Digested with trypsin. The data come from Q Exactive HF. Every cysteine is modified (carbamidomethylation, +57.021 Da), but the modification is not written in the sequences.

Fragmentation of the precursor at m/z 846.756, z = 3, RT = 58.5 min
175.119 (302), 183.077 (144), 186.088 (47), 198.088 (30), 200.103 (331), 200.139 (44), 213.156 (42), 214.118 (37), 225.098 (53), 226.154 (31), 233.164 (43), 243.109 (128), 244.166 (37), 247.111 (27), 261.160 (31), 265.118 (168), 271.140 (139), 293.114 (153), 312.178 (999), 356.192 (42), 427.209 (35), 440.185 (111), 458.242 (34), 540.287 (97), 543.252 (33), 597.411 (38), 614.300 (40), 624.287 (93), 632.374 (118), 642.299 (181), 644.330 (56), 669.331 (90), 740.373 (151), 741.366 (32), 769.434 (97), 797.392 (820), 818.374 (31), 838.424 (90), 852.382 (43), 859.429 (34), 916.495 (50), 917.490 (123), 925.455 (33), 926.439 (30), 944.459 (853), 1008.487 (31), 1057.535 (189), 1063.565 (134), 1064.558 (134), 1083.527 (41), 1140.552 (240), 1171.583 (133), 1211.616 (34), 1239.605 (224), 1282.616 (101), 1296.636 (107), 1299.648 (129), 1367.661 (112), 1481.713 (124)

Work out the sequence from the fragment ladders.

In neutral form, the 3+ precursor at m/z 846.756 has a mass of 2537.246 Da.

y ladder from the C-terminus, baseline water + proton = 19.018:
y1 175.119: +156.101 = R
y2 312.178: +137.059 = H
y3 427.209: +115.031 = D
y4 540.287: +113.078 = L/I
y5 669.331: +129.044 = E
y6 740.373: +71.042 = A
y7 797.392: +57.019 = G
y8 944.459: +147.067 = F
y9 1057.535: +113.076 = L/I
y10 1171.583: +114.048 = N
y ion 1299.648: +128.065 = maybe Q, or A + G; order not shown
From: last y ion; to: whole peptide (MH+); difference: 1238.61 = a gap that this step does not resolve

Reading the b ions from the N-terminus, with a proton (1.007) as the start:
b2 200.103: +199.096 = maybe A + Q; order not shown
b3 271.140: +71.037 = A
b ion 642.299: +371.159 = a gap that this step does not resolve
b ion 838.424: +196.125 = maybe P + V; order not shown
b ion 925.455: +87.031 = S
b ion 1083.527: +158.072 = maybe A + S, or G + T; order not shown
b ion 1140.552: +57.025 = G
b ion 1239.605: +99.053 = V
b ion 1296.636: +57.031 = G
b ion 1367.661: +71.025 = A
b ion 1481.713: +114.052 = N

What the steps support is <199.096>A<371.159><196.125>S<158.072>GVGANLFGAELDHR; they leave the rest open. L is written for L/I.

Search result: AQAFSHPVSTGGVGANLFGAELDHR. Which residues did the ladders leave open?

199.096 = AQ (calculated 199.096)
371.159 = FSH (calculated 371.159)
196.125 = PV (calculated 196.121)
158.072 = TG (calculated 158.069)
Whole peptide: calculated 2537.241 Da, measured 2537.246.

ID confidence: 99%
Peaks accounted for: y(1) +R 175.119 | y(2) +H 312.178 | y(3) +D 427.209 | y(4) +L 540.287 | y(5) +E 669.331 | y(6) +A 740.373 | y(7) +G 797.392 | y(8) +F 944.459 | y(9) +L 1057.535 | y(10) +N 1171.583 | y(12) +GA 1299.648 | b(2) +AQ 200.103 | b(3) +A 271.140 | b(6) +FSH 642.299 | b(8) +PV 838.424 | b(9) +S 925.455 | b(11) +TG 1083.527 | b(12) +G 1140.552 | b(13) +V 1239.605 | b(14) +G 1296.636 | b(15) +A 1367.661 | b(16) +N 1481.713 | b(16)^2 741.366 | y(8)-H2O 926.439 | y(12)-NH3 1282.616 | b(2)-NH3 183.077 | b(6)-H2O 624.287 | b(10)-H2O 1008.487 | a(6) 614.300 | a(13) 1211.616 | internal-AN 186.088 | internal-GGV 214.118 | internal-SH 225.098 | internal-LF-CO 233.164 | internal-GAN 243.109 | internal-LF 261.160 | internal-GANL 356.192